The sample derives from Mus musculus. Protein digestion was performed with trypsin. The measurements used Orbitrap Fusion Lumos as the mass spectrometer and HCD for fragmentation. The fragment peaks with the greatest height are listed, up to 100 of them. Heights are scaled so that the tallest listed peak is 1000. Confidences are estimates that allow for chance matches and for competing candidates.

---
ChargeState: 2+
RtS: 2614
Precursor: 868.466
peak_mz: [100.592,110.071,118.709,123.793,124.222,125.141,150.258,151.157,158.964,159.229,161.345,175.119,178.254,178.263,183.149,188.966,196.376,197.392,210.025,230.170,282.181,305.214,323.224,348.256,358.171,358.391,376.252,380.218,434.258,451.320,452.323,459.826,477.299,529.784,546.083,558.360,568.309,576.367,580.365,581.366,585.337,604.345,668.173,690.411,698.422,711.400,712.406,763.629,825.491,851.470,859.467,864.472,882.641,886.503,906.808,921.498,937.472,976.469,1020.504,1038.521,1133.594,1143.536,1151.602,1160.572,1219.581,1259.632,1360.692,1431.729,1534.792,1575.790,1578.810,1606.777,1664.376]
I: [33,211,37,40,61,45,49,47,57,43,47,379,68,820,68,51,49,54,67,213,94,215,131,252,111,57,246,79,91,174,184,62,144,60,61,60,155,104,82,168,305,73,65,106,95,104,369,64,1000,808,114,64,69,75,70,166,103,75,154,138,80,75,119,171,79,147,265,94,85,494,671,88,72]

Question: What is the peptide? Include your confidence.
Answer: (tmtpro)-ATVNC(cam)STIPIAER
Confidence: 0.90
Could also be: none found

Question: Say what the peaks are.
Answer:
175.119 → y_1
585.337 → y_5
1360.692 → y_12
348.256 → a_1
376.252 → b_1
305.214 → intact tag
1160.572 → y_10
568.309 → y_5-NH3
1020.504 → b_7-H2O
1259.632 → y_11
477.299 → b_2
1038.521 → b_7
1151.602 → b_8
859.467 → prec-H2O^2
358.171 → y_3-NH3
690.411 → b_4
576.367 → b_3
937.472 → b_6
698.422 → y_6
282.181 → internal PIA
1133.594 → b_8-H2O
1143.536 → y_10-NH3
886.503 → y_8
558.360 → b_3-H2O

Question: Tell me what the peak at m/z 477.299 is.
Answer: The ion b_2 gives the peak at m/z 477.299; it corresponds to the first 2 residues (AT), charge 1+.

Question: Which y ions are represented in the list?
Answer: y1, y5, y6, y8, y10, y11 and y12.

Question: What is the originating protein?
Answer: Nuclear pore complex protein Nup88 (Nup88, Q8CEC0), residues 153 to 165; it is shared, with other genes numbering 1.